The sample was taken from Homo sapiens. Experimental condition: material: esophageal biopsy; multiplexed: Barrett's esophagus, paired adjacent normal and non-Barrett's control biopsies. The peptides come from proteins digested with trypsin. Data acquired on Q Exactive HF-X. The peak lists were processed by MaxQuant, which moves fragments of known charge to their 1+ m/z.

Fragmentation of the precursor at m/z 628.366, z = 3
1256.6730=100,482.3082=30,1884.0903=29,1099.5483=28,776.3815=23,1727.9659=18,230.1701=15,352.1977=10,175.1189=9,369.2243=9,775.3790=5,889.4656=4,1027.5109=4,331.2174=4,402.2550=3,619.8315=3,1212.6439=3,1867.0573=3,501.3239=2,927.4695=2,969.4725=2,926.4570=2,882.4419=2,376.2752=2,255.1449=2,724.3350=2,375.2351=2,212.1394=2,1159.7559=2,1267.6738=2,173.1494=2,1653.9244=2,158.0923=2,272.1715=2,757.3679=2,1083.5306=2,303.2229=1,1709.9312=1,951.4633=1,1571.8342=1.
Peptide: [+229.1629]-YSEDK[+229.1629]ANLQK[+229.1629] - 60% or [+229.1629]-PAASPLTSLRQYPPR - 10% or another sequence or form - 30%
More than one peptide fits the precursor and some of the fragments.
Observed mass: 1882.076 Da
Annotation, assuming the first:
1256.6730=100 "n/a",482.3082=30 "n/a",1884.0903=29 "n/a",1099.5483=28 "n/a",776.3815=23 "n/a",1727.9659=18 "n/a",230.1701=15 "whole tag",352.1977=10 "n/a",175.1189=9 "n/a",369.2243=9 "n/a",775.3790=5 "n/a",889.4656=4 "n/a",1027.5109=4 "n/a",331.2174=4 "n/a",402.2550=3 "n/a",619.8315=3 "n/a",1212.6439=3 "n/a",1867.0573=3 "n/a",501.3239=2 "n/a",927.4695=2 "n/a",969.4725=2 "n/a",926.4570=2 "n/a",882.4419=2 "n/a",376.2752=2 "y1",255.1449=2 "n/a",724.3350=2 "b4",375.2351=2 "n/a",212.1394=2 "n/a",1159.7559=2 "y6",1267.6738=2 "n/a",173.1494=2 "n/a",1653.9244=2 "n/a",158.0923=2 "n/a",272.1715=2 "n/a",757.3679=2 "n/a",1083.5306=2 "n/a",303.2229=1 "n/a",1709.9312=1 "n/a",951.4633=1 "n/a",1571.8342=1 "n/a".